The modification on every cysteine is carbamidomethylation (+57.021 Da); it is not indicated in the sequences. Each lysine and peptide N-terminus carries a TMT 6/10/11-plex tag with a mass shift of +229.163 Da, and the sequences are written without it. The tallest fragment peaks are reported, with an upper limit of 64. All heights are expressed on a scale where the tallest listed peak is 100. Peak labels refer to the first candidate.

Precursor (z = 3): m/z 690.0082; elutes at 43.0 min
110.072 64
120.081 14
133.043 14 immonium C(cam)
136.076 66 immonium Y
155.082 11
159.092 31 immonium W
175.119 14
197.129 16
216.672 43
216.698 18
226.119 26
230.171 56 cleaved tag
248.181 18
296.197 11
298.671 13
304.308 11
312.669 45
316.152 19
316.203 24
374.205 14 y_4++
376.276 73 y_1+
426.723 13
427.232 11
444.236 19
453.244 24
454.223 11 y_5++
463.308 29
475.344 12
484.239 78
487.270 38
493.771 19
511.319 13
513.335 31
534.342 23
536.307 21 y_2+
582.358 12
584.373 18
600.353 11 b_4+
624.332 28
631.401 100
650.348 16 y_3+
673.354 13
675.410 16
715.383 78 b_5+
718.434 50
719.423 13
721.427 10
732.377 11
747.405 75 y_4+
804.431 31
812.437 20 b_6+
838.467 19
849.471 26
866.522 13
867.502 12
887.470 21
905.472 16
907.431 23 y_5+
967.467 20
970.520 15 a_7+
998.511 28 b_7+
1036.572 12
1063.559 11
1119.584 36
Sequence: LGAEDPWYCPNCK
Certainty: almost certain, 99%
Molecular formula: C86[13C]8H140N20[15N]2O26S2 | Monoisotopic mass: 2066.9960 Da | Precursor error: +3.3 ppm | Intensity explained: 33% | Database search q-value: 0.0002 | Precursor neutral mass: 2067.003 Da
Likely also present: AADHVEDLPGALSTLSDLHAHK/4 at m/z 689.63, with 487.270: b_3+, 513.335: y_2+, 584.373: y_3+, 624.332: b_4+, 721.427: y_4+, 967.467: b_7+, 1036.572: y_7+

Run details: The sample was taken from Rattus norvegicus. Conditions of this sample: material: adenohypophysis; multiplexed conditions: negative control and GnRH (gonadorelin) treated. Proteolysis: trypsin. The spectra come from Q Exactive HF, and fragmentation was by HCD.